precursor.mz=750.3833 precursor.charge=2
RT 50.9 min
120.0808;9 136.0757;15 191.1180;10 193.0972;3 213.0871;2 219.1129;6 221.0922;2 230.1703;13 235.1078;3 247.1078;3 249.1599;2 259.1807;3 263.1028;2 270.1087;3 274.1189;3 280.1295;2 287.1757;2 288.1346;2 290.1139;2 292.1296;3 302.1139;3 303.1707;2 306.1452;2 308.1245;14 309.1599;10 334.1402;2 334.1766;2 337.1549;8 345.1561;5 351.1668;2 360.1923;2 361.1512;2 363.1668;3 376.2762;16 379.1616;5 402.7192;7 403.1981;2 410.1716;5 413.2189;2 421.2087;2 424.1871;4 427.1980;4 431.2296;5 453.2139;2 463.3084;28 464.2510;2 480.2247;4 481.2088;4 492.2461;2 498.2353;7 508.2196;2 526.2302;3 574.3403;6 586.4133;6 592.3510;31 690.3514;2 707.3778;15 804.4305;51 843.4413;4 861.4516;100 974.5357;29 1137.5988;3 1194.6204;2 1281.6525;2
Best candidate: AFSGYLGPDESK(+229.16)
Probability correct: 99%
Alternative assignments: none
Chemical formula: C65[13C]4H103N14[15N]O22; Calculated mass: 1498.7507 Da; Mass error: +0.9 ppm; Share of listed intensity explained: 82%; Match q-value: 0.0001; Protein: S-formylglutathione hydrolase (Esd, Q9R0P3); Organism: Mus musculus; Stretches of unproven order: A1-F2
Matched peaks:
m/z 120.0808: imm(F)
m/z 136.0757: imm(Y)
m/z 191.1180: a2
m/z 193.0972: int. GY-CO
m/z 213.0871: int. PD
m/z 219.1129: b2
m/z 221.0922: int. GY
m/z 230.1703: cleaved tag
m/z 235.1078: int. FS
m/z 270.1087: int. GPD
m/z 274.1189: int. FSG-H2O
m/z 288.1346: b3-H2O
m/z 290.1139: int. SGY-H2O
m/z 292.1296: int. FSG
m/z 306.1452: b3
m/z 308.1245: int. SGY
m/z 334.1766: int. GYL
m/z 345.1561: b4-H2O
m/z 363.1668: b4
m/z 376.2762: y1
m/z 421.2087: int. SGYL
m/z 431.2296: y6^2
m/z 463.3084: y2
m/z 498.2353: a5
m/z 508.2196: b5-H2O
m/z 526.2302: b5
m/z 574.3403: y3-H2O
m/z 592.3510: y3
m/z 690.3514: y4-NH3
m/z 707.3778: y4
m/z 804.4305: y5
m/z 843.4413: y6-H2O
m/z 861.4516: y6
m/z 974.5357: y7
m/z 1137.5988: y8
m/z 1194.6204: y9
m/z 1281.6525: y10

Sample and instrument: The sample was taken from Mus musculus. Cleaved with trypsin. MS/MS on Orbitrap Fusion Lumos, fragmentation by HCD.